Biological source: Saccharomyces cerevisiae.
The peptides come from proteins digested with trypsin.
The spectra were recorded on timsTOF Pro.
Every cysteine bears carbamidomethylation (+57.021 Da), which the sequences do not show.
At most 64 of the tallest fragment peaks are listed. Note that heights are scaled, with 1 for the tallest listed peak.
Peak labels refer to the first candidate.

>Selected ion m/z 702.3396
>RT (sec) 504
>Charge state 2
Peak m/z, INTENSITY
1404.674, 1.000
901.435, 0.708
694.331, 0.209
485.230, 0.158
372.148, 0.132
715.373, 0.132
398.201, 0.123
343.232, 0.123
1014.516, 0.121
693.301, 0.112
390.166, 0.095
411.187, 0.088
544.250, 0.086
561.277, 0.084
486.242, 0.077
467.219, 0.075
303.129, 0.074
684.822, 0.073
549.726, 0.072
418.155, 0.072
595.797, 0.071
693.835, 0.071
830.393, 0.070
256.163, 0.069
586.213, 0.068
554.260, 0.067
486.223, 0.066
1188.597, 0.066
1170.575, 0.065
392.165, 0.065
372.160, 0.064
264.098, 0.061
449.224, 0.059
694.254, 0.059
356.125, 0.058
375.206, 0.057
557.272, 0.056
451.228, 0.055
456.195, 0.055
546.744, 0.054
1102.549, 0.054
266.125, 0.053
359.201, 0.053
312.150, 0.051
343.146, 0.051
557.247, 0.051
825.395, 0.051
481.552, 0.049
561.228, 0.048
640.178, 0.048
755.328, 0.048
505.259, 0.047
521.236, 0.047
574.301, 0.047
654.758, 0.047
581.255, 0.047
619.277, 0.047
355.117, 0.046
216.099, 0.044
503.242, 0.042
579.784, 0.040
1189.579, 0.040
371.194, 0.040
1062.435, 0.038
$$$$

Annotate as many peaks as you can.
- y9, 901.435
- b5-H2O, 485.230
- b4-H2O, 372.148
- y7, 715.373
- y3, 343.232
- y10, 1014.516
- b4, 390.166
- b3, 303.129
- parent-NH3 2+, 693.835
- y8, 830.393
- b5-NH3, 486.223
- y12, 1188.597
- y12-H2O, 1170.575
- y9 2+, 451.228
- b6-NH3, 557.247
- b2, 216.099
- b5, 503.242

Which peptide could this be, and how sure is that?
  SQSSIADNNGSPVK - 99%

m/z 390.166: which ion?
m/z 390.166 is due to b4, that is, the first 4 residues (SQSS), charge 1+.

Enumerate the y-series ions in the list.
y3, y7, y8, y9, y10 and y12.